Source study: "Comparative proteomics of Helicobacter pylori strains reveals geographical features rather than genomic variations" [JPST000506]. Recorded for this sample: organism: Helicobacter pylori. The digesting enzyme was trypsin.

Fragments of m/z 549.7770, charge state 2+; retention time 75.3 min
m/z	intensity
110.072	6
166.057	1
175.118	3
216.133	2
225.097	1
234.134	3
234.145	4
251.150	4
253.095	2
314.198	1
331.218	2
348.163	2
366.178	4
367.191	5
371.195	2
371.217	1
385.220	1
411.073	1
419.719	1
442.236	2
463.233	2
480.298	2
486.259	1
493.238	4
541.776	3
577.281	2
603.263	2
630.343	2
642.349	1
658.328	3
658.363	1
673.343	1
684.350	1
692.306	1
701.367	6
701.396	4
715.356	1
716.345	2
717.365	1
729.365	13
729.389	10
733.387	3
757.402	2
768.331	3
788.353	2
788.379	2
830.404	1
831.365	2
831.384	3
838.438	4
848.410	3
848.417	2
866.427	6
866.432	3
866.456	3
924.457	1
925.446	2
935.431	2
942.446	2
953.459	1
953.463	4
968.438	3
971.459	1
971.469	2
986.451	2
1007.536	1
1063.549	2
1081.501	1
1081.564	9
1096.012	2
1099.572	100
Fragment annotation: 175.118 [y1], 331.218 [y2], 733.387 [y5], 367.191 [y5++], 848.410 [y6], 493.238 [y7++], 251.150 [b2], 366.178 [b3], 768.331 [b6], 314.198 [y2-NH3], 603.263 [y4-NH3], 715.356 [y5-H2O], 716.345 [y5-NH3], 830.404 [y6-H2O], 831.384 [y6-NH3], 968.438 [y7-NH3], 348.163 [b3-H2O], 110.072 [H immonium]
Interpretation: IHDLC(+57.02)ERR, 0.99
Modifications: carbamidomethylation on C5; Elemental formula: C44H75N17O14S; Error: -0.5 ppm; Intensity explained: 18%; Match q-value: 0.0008; Residues the ladder does not order: L4-E6